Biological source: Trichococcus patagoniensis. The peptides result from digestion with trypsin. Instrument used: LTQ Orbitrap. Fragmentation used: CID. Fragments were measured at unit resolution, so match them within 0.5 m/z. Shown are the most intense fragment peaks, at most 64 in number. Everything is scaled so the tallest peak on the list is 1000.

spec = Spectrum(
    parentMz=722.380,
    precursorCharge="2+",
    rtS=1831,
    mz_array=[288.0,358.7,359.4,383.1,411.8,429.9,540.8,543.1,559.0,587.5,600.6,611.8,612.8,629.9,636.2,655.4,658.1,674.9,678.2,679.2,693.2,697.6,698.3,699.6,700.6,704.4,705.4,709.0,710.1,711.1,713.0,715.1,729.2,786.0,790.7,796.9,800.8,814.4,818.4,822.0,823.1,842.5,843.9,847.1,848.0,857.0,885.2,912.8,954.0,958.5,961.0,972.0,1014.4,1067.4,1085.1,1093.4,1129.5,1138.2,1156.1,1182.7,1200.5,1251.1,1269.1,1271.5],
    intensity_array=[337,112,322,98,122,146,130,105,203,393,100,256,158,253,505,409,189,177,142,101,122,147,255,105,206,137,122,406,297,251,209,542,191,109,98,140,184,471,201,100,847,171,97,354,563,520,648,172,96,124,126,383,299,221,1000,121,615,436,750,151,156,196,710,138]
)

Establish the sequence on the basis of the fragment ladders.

With m/z 722.380 and charge 2+, the precursor has a neutral mass of 1442.745 Da.

Series: y; read from: C-terminus; start: water plus a proton (19.018):
y2 288.0: +269.0 = a gap consistent with L/I + R
y? 715.1: +427.1 = residues left unassigned
y? 814.4: +99.3 = V
y? 885.2: +70.8 = A
y? 1014.4: +129.2 = E
y? 1129.5: +115.1 = D
y? 1200.5: +71.0 = A
y? 1271.5: +71.0 = A
From the last y ion to the whole peptide (MH+): 172.3 = a gap consistent with A + T, or D + G

b ions: N-terminus first, starting mass one proton (1.007):
b? 429.9: +428.9 = residues left unassigned
b? 559.0: +129.1 = E
b? 629.9: +70.9 = A
b? 729.2: +99.3 = V
b? 857.0: +127.8 = K/Q
b? 972.0: +115.0 = D
b? 1085.1: +113.1 = L/I
b? 1156.1: +71.0 = A
From: last b ion; to: whole peptide (MH+ - H2O); difference: 269.6 = a gap consistent with L/I + R

Combined: [gap 172.3]AADEAV(K/Q)DLA[gap 269.0]. These steps give only the mass of each gap. Any L could be I.

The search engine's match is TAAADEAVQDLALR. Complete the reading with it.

TA accounts for the 172.3 gap (calc. 172.085).
LR accounts for the 269.0 gap (calc. 269.185).
Its calculated mass is 1442.737 Da, and the precursor gives 1442.745.

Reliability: 99%
Fragment ions:
y2	288.0
b5-H2O	411.8
b5	429.9
b6-H2O	540.8
b6	559.0
y11^2+	600.6
b7	629.9
y12^2+	636.2
parent-H2O^2+	713.0
y6	715.1
b8	729.2
y7	814.4
b9	857.0
y8	885.2
b10	972.0
y9	1014.4
b11-H2O	1067.4
b11	1085.1
y10	1129.5
b12	1156.1
y11	1200.5
y12	1271.5